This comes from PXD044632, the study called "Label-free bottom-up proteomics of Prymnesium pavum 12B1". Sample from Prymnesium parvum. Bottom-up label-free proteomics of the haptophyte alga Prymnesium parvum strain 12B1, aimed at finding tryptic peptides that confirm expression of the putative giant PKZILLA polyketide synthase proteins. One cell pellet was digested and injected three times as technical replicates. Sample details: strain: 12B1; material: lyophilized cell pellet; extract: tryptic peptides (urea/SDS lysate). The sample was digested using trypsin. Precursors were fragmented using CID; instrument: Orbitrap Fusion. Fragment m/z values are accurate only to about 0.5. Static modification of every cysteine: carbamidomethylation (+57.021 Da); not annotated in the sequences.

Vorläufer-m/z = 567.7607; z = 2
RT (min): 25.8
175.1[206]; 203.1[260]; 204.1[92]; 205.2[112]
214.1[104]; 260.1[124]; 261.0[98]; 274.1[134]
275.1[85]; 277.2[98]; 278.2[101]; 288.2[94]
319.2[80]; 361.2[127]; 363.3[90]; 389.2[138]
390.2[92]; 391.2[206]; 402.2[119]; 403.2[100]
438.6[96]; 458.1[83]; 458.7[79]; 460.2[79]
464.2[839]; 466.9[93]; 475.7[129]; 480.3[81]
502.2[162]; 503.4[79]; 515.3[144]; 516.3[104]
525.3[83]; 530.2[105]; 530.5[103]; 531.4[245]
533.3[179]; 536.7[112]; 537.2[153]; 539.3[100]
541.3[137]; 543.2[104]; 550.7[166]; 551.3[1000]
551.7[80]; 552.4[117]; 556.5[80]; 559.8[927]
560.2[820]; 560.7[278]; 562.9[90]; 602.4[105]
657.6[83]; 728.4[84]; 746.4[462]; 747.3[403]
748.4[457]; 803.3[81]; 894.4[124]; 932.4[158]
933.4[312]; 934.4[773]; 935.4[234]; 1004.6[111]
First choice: MAGESEQNLR
Posterior probability: 90%
Elemental formula: C44H75N15O18S
Theoretical neutral mass: 1133.5135 Da
Error: -5.9 ppm
Explained intensity: 17%
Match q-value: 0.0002
Protein match: Vesicle-fusing ATPase (AB1Y20_005178, A0AB34J5U5)
Residues: 367-376
Taxon: Prymnesium parvum
Order taken from the database: M1-A2, S5-E6, L9-R10
Peak identities:
* 288.2 = y2
* 402.2 = y3
* 530.2 = y4
* 746.4 = y6
* 932.4 = y8
* 466.9 = y8++
* 203.1 = b2
* 260.1 = b3
* 389.2 = b4
* 728.4 = y6-H2O
* 458.7 = y8-NH3++
* 458.1 = b5-H2O
* 361.2 = a4
* 175.1 = y1 or a2